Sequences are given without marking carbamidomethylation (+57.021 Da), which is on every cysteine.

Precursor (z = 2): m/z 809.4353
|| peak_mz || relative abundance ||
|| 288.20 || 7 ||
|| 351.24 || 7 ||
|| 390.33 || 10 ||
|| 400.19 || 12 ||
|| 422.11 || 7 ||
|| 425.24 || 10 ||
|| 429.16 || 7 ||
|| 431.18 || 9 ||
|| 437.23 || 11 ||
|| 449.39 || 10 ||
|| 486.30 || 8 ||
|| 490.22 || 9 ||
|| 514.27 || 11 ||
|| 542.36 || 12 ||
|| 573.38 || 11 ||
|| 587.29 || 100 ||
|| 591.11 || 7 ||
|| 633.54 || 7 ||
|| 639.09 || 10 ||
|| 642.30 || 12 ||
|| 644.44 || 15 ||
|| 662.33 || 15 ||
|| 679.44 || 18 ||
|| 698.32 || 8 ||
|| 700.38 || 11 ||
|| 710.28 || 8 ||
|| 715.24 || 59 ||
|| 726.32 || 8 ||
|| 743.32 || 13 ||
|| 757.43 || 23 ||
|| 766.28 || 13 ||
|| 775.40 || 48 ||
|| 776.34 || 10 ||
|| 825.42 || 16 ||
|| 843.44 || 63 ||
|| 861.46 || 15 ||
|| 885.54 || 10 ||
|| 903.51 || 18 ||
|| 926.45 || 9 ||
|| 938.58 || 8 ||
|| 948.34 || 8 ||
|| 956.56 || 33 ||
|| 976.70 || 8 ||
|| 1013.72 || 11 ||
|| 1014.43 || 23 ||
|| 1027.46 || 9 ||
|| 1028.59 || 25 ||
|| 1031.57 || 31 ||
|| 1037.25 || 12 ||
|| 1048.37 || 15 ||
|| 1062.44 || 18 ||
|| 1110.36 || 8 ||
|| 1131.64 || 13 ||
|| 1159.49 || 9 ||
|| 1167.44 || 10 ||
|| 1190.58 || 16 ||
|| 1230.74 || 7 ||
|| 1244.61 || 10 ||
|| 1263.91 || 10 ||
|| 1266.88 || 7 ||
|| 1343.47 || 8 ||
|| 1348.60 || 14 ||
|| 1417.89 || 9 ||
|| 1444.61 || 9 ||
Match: TVVQYAIQQPSIDR (confidence 99%)
Formula: C71H116N20O23
Precursor mass error: +2.4 ppm
Bonds covered: 7 of 13
Observed mass: 1616.856 Da
Peak labels: 490.22: y4, 587.29: y5, 715.24: y6, 843.44: y7, 422.11: y7²⁺, 956.56: y8, 1027.46: y9, 514.27: y9²⁺, 1190.58: y10, 591.11: b5, 662.33: b6, 775.40: b7, 903.51: b8, 1031.57: b9, 698.32: y6-NH3, 825.42: y7-H2O, 573.38: b5-H2O, 757.43: b7-H2O, 885.54: b8-H2O, 1014.43: b9-NH3, 400.19: a4, 776.34: b7 M+1

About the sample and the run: Sampled organism(s): Leishmania donovani. Experimental condition: strain: HU3; material: promastigote cells; time: mid-logarithmic growth phase; medium: RPMI with 10% fetal bovine serum and hemin. Peptides were produced with trypsin as the protease. Tandem mass spectra were obtained on LTQ Orbitrap Velos. Fragment m/z values are accurate only to about 0.5.